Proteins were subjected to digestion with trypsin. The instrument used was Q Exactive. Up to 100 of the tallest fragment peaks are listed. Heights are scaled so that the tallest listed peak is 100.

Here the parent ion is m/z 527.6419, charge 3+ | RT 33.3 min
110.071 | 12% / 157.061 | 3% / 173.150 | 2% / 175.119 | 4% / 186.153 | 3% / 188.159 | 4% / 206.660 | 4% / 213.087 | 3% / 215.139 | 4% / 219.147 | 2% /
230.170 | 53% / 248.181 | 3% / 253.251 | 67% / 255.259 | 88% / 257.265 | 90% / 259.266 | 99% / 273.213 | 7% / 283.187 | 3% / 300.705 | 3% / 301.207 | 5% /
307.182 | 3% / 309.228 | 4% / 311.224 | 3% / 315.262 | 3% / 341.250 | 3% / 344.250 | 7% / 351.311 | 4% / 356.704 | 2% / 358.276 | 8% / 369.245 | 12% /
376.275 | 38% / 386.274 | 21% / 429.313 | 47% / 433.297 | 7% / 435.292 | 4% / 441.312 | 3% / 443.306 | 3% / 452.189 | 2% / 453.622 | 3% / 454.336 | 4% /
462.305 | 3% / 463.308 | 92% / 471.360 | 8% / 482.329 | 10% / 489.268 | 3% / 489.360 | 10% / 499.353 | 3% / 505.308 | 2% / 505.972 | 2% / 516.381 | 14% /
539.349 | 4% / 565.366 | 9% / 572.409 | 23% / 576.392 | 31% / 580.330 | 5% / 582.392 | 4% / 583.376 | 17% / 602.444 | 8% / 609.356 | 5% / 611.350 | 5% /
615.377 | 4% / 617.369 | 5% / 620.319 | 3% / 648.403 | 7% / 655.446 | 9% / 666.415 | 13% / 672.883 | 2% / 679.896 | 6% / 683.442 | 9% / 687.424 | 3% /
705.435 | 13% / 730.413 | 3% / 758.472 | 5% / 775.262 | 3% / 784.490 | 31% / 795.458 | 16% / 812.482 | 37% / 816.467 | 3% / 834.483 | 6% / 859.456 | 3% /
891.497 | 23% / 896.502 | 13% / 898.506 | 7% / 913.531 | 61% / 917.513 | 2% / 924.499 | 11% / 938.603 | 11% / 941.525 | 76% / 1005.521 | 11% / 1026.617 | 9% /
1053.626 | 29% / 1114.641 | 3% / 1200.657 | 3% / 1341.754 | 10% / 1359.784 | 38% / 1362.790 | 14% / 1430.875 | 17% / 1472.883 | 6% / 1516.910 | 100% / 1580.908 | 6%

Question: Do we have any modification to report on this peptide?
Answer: Yes, this peptide has a TMT 6/10/11-plex tag on the N-terminus, oxidation on M4 and a TMT 6/10/11-plex tag on K9.

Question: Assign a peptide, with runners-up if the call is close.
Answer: [TMT6plex]-RLTM[Oxidation]EEISK[TMT6plex] (near certain)

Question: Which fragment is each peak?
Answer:
m/z 376.275: y1
m/z 463.308: y2
m/z 576.392: y3
m/z 705.435: y4
m/z 834.483: y5
m/z 386.274: b1
m/z 499.353: b2
m/z 300.705: b3++
m/z 1005.521: b6
m/z 687.424: y4-H2O
m/z 816.467: y5-H2O
m/z 917.513: y6-CH4SO
m/z 482.329: b2-NH3
m/z 582.392: b3-H2O
m/z 583.376: b3-NH3
m/z 683.442: b4-CH4SO
m/z 730.413: b4-NH3
m/z 812.482: b5-CH4SO
m/z 859.456: b5-NH3
m/z 941.525: b6-CH4SO
m/z 358.276: a1
m/z 471.360: a2
m/z 572.409: a3
m/z 1580.908: parent
m/z 230.170: tag ion